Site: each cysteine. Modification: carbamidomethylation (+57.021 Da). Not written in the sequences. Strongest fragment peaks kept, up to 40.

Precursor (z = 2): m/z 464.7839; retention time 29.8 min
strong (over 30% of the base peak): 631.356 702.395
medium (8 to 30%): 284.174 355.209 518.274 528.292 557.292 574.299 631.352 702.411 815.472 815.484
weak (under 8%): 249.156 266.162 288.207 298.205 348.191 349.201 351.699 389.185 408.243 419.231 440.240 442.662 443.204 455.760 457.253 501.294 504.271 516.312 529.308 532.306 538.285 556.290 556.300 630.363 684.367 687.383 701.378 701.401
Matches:
#1 LLALYAHK (firm)
Formula: C45H73N11O10
Calculated mass: 927.5542 Da
Bonds covered: 6 of 7
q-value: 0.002
Precursor neutral mass: 927.553 Da
Peak assignments: 284.174 y(2), 355.209 y(3), 518.274 y(4), 631.356 y(5), 702.395 y(6), 351.699 y(6) 2+, 815.472 y(7), 408.243 y(7) 2+, 266.162 y(2)-H2O, 348.191 ALY internal, 419.231 ALYA internal

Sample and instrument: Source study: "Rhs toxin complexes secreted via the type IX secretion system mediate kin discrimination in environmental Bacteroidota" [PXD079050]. Sample from Chryseobacterium nematophagum. Digest: trypsin. Analysis was carried out on timsTOF HT.